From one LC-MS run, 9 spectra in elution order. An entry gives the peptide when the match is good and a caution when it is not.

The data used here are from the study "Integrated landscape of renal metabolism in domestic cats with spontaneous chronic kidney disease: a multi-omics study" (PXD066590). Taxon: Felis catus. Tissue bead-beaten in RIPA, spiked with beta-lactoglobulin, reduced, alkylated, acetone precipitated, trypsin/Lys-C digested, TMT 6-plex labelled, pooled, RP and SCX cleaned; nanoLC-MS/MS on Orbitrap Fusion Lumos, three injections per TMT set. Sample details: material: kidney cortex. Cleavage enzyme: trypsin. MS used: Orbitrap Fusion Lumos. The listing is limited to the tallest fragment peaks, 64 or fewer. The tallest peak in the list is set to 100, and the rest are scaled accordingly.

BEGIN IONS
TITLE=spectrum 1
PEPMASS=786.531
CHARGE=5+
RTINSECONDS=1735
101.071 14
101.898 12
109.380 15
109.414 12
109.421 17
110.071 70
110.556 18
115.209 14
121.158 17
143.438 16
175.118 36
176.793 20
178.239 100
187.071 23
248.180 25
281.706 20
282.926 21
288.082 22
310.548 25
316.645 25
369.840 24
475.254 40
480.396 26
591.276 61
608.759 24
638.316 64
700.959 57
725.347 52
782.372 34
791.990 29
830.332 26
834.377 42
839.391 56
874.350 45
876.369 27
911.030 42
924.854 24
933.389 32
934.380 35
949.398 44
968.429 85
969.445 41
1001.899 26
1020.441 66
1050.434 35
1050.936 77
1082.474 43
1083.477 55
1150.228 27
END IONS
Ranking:
1. [TMT6plex]-NMYSGGENVQMN[Deamidated]GDTPHDGGHGGGGGGHADC[Carbamidomethyl]EELQR picked at isotope +1: 85%
Calculated monoisotopic mass: 3926.6230 Da | Observed mass: 3927.619 Da (M+1 peak)
Annotated peaks: 101.071 is immonium Q | 110.071 is immonium H | 175.118 is y1 | 187.071 is int(GE) | 288.082 is int(N[Deamidated]GD) | 475.254 is b2 | 638.316 is b3 | 725.347 is b4 | 782.372 is b5 | 834.377 is y6 | 839.391 is b6 | 924.854 is y19-NH3++ | 933.389 is y19++ | 949.398 is y7 | 968.429 is b7 | 1001.899 is y20++ | 1020.441 is y8 | 1050.434 is y21++ | 1050.936 is y21++ 13C | 1082.474 is b8 | 1083.477 is b8 13C

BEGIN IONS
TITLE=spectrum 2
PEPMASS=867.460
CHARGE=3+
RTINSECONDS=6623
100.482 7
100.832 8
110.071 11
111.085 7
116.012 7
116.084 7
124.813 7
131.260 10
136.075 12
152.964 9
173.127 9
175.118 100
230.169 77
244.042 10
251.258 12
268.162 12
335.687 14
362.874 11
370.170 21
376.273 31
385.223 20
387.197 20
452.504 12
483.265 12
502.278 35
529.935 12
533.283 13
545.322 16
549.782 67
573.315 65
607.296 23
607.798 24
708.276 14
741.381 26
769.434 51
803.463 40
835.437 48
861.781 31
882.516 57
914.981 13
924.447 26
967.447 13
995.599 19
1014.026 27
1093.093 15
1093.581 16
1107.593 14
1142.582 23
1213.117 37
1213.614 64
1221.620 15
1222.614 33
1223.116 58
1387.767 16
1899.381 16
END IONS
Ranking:
1. [TMT6plex]-SGQAPVLIIYDDSNRPSGIPDR picked at isotope +1: 65%
2. [TMT6plex]-SGQAPVLIIYN[Deamidated]DSNRPSGIPDR picked at isotope +1: 25%
Observed mass: 2599.358 Da (M+1 peak)
Annotated peaks (first sequence): 136.075 is immonium Y | 175.118 is y1 | 230.169 is tag ion | 268.162 is int(APV) | 370.170 is y3-NH3 | 387.197 is y3 | 502.278 is b3 | 545.322 is a4 | 549.782 is y10++ | 573.315 is b4 | 607.296 is y11++ | 607.798 is y11++ 13C | 741.381 is y7 | 769.434 is b6 | 882.516 is b7 | 995.599 is b8 | 1014.026 is y18++ | 1213.117 is b21++ | 1213.614 is b21++ 13C

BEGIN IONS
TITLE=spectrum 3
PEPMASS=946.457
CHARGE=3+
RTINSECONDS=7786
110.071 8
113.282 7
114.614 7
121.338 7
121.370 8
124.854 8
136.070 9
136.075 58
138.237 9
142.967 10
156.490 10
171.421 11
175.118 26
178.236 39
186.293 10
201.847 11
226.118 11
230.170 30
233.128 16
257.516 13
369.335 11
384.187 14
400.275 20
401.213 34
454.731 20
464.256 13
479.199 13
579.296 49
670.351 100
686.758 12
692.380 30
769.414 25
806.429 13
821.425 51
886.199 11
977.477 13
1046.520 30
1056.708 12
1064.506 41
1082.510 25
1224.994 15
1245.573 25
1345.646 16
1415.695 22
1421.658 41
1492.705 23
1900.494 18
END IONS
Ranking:
1. [TMT6plex]-YADIESSSYVAPYDNYVPTAPER picked at isotope +1: 99%
Calculated monoisotopic mass: 2835.3442 Da | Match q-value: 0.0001 | Observed mass: 2836.349 Da (M+1 peak)
Annotated peaks: 136.075 is immonium Y | 175.118 is y1 | 230.170 is tag ion | 384.187 is y3-NH3 | 401.213 is y3 | 579.296 is b3 | 670.351 is y6 | 692.380 is b4 | 769.414 is y7 | 821.425 is b5 | 977.477 is b7-H2O | 1046.520 is y9 | 1064.506 is b8-H2O | 1082.510 is b8 | 1245.573 is b9 | 1415.695 is b11 | 1421.658 is y12 | 1492.705 is y13

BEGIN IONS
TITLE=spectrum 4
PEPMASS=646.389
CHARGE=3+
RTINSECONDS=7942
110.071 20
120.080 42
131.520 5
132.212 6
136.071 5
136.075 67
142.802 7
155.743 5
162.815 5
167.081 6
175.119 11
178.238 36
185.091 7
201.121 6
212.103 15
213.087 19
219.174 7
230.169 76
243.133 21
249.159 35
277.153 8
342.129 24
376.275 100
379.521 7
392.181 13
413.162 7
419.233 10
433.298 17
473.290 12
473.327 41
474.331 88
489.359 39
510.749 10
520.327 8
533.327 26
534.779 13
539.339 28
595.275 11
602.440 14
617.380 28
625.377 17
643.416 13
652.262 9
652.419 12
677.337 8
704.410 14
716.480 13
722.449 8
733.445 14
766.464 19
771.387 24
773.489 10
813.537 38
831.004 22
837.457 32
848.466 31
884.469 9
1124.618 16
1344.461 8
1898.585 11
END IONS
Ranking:
1. YLDFLK[TMT6plex]DPNLIK[TMT6plex]: 99%
Calculated monoisotopic mass: 1936.1439 Da | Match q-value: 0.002 | Observed mass: 1936.145 Da
Annotated peaks: 120.080 is immonium F | 136.075 is immonium Y | 230.169 is tag ion | 249.159 is a2 | 277.153 is b2 | 376.275 is y1 | 392.181 is b3 | 489.359 is y2 | 602.440 is y3 | 643.416 is y7++ | 716.480 is y4 | 733.445 is int(DFLK[TMT6plex]) | 773.489 is y9++ | 813.537 is y5 | 831.004 is y10++ | 1124.618 is b7

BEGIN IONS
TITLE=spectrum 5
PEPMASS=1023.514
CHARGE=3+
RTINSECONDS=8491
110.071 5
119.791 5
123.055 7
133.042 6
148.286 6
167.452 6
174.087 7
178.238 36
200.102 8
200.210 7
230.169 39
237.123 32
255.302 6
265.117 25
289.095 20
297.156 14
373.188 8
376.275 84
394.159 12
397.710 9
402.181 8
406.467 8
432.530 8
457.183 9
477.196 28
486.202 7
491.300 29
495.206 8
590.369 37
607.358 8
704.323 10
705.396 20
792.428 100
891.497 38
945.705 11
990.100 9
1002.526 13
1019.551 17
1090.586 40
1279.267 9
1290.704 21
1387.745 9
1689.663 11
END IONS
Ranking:
1. TYETINPTDGSVIC[Carbamidomethyl]QVSLAQVSDVDK[TMT6plex]: 90%
Calculated monoisotopic mass: 3067.5223 Da | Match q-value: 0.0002 | Observed mass: 3067.520 Da
Annotated peaks: 133.042 is immonium C(cam) | 200.102 is int(AQ) | 230.169 is tag ion | 237.123 is a2 | 265.117 is b2 | 289.095 is int(C[Carbamidomethyl]Q) | 373.188 is int(VIC[Carbamidomethyl]) | 376.275 is y1 | 394.159 is b3 | 402.181 is int(IC[Carbamidomethyl]Q) | 477.196 is b4-H2O | 491.300 is y2 | 495.206 is b4 | 590.369 is y3 | 704.323 is b6-H2O | 705.396 is y4 | 792.428 is y5 | 891.497 is y6 | 1002.526 is y7-NH3 | 1019.551 is y7 | 1090.586 is y8 | 1290.704 is y10

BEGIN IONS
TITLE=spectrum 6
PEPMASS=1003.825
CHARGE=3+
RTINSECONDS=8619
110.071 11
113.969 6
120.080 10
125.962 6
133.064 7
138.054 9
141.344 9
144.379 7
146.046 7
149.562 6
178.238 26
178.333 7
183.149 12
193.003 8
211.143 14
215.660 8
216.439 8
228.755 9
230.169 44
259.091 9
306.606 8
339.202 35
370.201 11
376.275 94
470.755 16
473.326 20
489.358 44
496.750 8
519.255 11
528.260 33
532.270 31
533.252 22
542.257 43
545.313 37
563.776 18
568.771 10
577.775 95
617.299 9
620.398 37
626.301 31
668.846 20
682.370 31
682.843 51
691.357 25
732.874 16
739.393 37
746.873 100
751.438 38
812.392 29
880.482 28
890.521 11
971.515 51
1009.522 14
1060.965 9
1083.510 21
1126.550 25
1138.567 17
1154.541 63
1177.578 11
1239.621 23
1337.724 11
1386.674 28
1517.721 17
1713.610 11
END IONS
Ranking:
1. [TMT6plex]-VTDHGPSC[Carbamidomethyl]APLQMFTEEEMMIK[TMT6plex]: 99%
Calculated monoisotopic mass: 3008.4522 Da | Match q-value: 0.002 | Observed mass: 3008.453 Da | Specificity: one end was not made by the enzyme
Annotated peaks: 110.071 is immonium H | 120.080 is immonium F | 183.149 is int(PL-CO) | 211.143 is int(PL) | 230.169 is tag ion | 259.091 is int(EE) | 339.202 is int(PLQ) | 370.201 is b5++ | 376.275 is y1 | 489.358 is y2 | 496.750 is y6-NH3++ | 533.252 is b8-H2O++ | 542.257 is b8++ | 545.313 is b3 | 568.771 is b9-H2O++ | 577.775 is b9++ | 617.299 is b10-H2O++ | 620.398 is y3 | 626.301 is b10++ | 682.370 is b4 | 682.843 is b11++ | 739.393 is b5 | 746.873 is b12++ | 751.438 is y4 | 812.392 is b13++ | 880.482 is y5 | 1009.522 is y6 | 1083.510 is b8 | 1126.550 is a9 | 1138.567 is y7 | 1154.541 is b9 | 1239.621 is y8 | 1386.674 is y9 | 1517.721 is y10

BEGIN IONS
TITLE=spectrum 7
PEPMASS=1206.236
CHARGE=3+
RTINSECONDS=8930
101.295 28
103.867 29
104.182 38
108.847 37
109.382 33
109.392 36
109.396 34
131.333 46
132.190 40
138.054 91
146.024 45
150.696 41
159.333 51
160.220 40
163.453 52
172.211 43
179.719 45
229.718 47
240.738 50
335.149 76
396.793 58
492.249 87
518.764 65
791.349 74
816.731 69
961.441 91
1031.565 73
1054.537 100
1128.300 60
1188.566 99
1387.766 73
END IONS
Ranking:
1. [TMT6plex]-GHTELDTAFM[Oxidation]YSDGQSESILGGLGLGLGGGDC[Carbamidomethyl]R picked at isotope +1: 60%
Observed mass: 3615.686 Da (M+1 peak)
Annotated peaks: 335.149 is y2 | 492.249 is b7++ | 518.764 is b8-H2O++ | 791.349 is y8 | 961.441 is y10 | 1054.537 is b8 | 1188.566 is y13

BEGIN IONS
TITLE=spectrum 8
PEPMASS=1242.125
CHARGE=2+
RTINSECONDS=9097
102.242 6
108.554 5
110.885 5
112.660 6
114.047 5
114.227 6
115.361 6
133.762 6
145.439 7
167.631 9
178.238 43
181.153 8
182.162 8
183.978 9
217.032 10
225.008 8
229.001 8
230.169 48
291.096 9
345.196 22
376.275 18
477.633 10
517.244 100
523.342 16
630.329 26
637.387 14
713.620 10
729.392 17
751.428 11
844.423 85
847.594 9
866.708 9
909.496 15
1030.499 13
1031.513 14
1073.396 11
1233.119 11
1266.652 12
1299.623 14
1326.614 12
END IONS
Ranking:
1. [TMT6plex]-DGDLVDWWTQQSANNFK[TMT6plex] picked at isotope +1: 99%
Calculated monoisotopic mass: 2481.2330 Da | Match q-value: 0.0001 | Observed mass: 2482.235 Da (M+1 peak)
Annotated peaks: 230.169 is tag ion | 345.196 is b1 | 376.275 is y1 | 517.244 is b3 | 523.342 is y2 | 630.329 is b4 | 637.387 is y3 | 729.392 is b5 | 751.428 is y4 | 844.423 is b6 | 909.496 is y6 | 1030.499 is b7 | 1233.119 is p-NH3++ | 1266.652 is y9 | 1299.623 is b9-H2O

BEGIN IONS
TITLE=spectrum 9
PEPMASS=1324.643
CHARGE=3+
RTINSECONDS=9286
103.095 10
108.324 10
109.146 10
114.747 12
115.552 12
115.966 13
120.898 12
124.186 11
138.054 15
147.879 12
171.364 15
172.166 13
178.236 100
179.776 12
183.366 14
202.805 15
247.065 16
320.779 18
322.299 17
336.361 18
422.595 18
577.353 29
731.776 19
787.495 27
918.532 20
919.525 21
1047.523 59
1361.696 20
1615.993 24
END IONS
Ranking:
1. [TMT6plex]-ALYPLMNVDDLYGTLYVPHDGTMDPAGTC[Carbamidomethyl]TALTR picked at isotope +1: 60%
Observed mass: 3970.907 Da (M+1 peak)
Annotated peaks: 577.353 is b3 | 787.495 is b5 | 918.532 is b6 | 1047.523 is y10 | 1361.696 is b10